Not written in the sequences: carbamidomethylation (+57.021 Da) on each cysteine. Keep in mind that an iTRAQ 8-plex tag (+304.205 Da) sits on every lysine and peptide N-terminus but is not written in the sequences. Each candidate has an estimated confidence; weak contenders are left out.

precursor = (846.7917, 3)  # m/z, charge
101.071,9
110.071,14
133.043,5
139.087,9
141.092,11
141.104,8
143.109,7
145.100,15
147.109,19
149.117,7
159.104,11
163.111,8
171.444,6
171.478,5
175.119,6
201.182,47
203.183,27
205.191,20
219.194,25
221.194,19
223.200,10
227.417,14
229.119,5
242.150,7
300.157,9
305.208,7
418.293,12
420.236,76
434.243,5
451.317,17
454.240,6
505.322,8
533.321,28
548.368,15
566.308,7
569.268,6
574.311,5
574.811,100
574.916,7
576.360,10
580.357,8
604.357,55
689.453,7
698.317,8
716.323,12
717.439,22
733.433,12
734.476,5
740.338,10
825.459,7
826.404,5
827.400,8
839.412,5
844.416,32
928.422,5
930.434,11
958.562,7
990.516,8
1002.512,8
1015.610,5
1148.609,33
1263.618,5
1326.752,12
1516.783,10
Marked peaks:
* 101.071 = Q immonium
* 420.236 = b1
* 451.317 = y1
* 454.240 = int PAER
* 505.322 = a2
* 533.321 = b2
* 569.268 = int PAERD
* 574.811 = y7^2+
* 576.360 = a3
* 580.357 = y2
* 604.357 = b3
* 717.439 = b4
* 825.459 = parent-64^3+
* 1015.610 = b7
* 1148.609 = y7
* 1326.752 = b10-64
* 1516.783 = y11-64
ID: DLAIQLGM(+15.99)LDPAERDEK
Probability: 99%
Molecular formula: C95[13C]14H184N28[15N]2O36S; Monoisotopic mass: 2537.3621 Da; Precursor mass error: -3.5 ppm; Share of listed intensity explained: 44%; Bonds covered: 8 of 16; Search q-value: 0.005; Order not shown by the fragments: Q5-G7, M8-D10, P11-D15

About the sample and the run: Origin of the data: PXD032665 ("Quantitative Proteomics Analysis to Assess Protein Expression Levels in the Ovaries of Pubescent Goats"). The material is from Capra hircus. Experimental condition: strain: Anhui white goat; material: ovary; itraq mix: prepubertal and pubertal ovaries. Proteolysis: trypsin. The instrument was Q Exactive HF.